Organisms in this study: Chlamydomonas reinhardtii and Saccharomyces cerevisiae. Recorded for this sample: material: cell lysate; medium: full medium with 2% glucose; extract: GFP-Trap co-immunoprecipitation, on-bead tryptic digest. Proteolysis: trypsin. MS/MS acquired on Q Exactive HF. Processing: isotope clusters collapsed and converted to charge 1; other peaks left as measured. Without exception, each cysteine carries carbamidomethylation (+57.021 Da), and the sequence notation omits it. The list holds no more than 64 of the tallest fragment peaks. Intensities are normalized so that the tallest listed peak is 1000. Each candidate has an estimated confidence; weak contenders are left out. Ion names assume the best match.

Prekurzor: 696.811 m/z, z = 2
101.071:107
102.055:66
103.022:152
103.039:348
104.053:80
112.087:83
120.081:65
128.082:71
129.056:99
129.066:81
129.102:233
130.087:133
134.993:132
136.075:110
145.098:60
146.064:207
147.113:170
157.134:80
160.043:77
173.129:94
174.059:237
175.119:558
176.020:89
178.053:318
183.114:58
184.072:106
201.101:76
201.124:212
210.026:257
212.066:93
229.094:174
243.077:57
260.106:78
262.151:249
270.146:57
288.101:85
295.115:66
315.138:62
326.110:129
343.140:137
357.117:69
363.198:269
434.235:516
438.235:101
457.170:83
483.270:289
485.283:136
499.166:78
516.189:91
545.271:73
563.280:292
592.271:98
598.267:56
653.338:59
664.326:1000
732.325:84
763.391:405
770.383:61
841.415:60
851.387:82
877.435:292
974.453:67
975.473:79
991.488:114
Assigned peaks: 175.119 -> y(1) +R | 262.151 -> y(2) +S | 363.198 -> y(3) +T | 434.235 -> y(4) +A | 563.280 -> y(5) +E | 664.326 -> y(6) +T | 763.391 -> y(7) +V | 877.435 -> y(8) +N | 991.488 -> y(9) +N | 174.059 -> b(1) +(ac)-M | 288.101 -> b(2) +N | 516.189 -> b(4) +NN | 545.271 -> y(5)-H2O | 974.453 -> y(9)-NH3 | 499.166 -> b(4)-NH3 | 146.064 -> a(1) | 260.106 -> a(2) | 173.129 -> internal-VT-CO | 183.114 -> internal-VT-H2O | 201.124 -> internal-VT | 229.094 -> internal-NN | 102.055 -> imm(E) | 104.053 -> imm(M) | 112.087 -> imm(R-NH3)
Peptide: (ac)-MNNNNVTEATSR [99%]
Formula: C53H89N19O23S | Theoretical neutral mass: 1391.6099 Da | Bonds covered: 11 of 11 | Taxon: Saccharomyces cerevisiae